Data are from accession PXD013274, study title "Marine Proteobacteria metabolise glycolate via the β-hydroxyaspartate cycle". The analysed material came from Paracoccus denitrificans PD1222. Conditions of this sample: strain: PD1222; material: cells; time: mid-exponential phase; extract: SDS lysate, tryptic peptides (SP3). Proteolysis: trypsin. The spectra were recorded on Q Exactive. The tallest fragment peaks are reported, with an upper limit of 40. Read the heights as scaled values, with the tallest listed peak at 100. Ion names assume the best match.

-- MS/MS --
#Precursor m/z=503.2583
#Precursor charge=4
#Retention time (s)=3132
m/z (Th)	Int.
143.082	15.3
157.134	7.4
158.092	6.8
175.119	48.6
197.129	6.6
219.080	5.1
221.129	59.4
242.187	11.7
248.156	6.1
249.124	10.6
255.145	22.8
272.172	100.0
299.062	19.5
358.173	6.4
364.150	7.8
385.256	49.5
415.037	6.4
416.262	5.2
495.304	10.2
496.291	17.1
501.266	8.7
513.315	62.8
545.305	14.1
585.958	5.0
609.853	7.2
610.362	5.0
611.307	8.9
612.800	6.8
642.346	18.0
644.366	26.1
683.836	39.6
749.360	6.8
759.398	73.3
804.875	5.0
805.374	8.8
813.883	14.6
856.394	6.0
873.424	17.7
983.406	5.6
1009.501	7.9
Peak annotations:
b_2: 143.082
y_1-NH3: 158.092
y_1: 175.119
internal-LK: 242.187
y_2-NH3: 255.145
y_2: 272.172
internal-KND: 358.173
y_3: 385.256
y_4-H2O: 495.304
y_4-NH3: 496.291
y_8²⁺: 501.266
y_4: 513.315
y_10²⁺: 611.307
b_6: 642.346
b_12²⁺: 683.836
b_13²⁺: 749.360
b_14-NH3²⁺: 804.875
y_13-NH3²⁺: 805.374
y_13²⁺: 813.883
y_7-NH3: 856.394
y_7: 873.424
b_9: 1009.501
Best match: AALKEEFGYKNDMQIPR
Assignment confidence: 0.99
Mods: none | Elemental formula: C89H140N24O27S | Calculated monoisotopic mass: 2009.0040 Da | Error: +0.0 ppm | Cleavages seen: 11 of 16 | Protein: Large ribosomal subunit protein uL5 (rplE, A1B039) | Neutral mass: 2009.004 Da | Order taken from the database: L3-K4, G8-Y9, N11-D12